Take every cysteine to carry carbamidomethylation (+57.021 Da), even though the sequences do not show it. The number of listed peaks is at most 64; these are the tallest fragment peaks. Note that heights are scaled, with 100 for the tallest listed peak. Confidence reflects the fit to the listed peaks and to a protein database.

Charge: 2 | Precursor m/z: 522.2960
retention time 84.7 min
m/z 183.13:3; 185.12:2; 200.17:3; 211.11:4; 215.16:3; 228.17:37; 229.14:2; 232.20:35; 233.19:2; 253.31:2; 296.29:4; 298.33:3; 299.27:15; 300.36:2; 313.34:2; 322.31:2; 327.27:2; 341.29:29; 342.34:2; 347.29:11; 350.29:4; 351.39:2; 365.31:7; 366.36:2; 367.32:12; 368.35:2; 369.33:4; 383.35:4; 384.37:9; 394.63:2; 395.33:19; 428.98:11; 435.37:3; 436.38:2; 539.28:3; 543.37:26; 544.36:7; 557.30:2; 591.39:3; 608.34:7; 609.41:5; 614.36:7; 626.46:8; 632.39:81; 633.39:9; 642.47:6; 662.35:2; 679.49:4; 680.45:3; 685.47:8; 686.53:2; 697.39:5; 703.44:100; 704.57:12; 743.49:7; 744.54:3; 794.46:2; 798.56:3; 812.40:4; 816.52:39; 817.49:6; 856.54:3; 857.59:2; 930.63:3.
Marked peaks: y7 (703.44), y6 (632.39), y8 (816.52), b2 (228.17), y2 (232.20), b3 (341.29), b4-NH3 (395.33), y7+i (704.57), y3 (347.29), a4 (384.37), y6+i (633.39), y7-H2O (685.47), b6 (626.46), y6-H2O (614.36), b6-H2O (608.34), y8+i (817.49), b7 (697.39), b2-NH3 (211.11), b7-H2O (679.49), y8-H2O (798.56), y2-NH3 (215.16), a2 (200.17), y9 (930.63), a3 (313.34), b8-H2O (794.46), y7-H2O+i (686.53)
Best match: LNIALTADGR
Posterior probability: 0.99
Formula: C44H78N14O15 | Error: +0.3 ppm | Intensity explained: 72% | Bonds covered: 7 of 9 | Residues the ladder does not order: L5-T6, G9-R10

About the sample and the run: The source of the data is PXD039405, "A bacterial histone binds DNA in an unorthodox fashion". Sample details: organism: Bdellovibrio bacteriovorus; material: cells; extract: sucrose gradient top fraction (soluble cytosolic proteins); method: LTQ Orbitrap Velos, CID, 120 min stepped gradient. Proteolysis: trypsin. The data were collected using CID fragmentation. The fragment scans are low resolution (about ±0.5 m/z).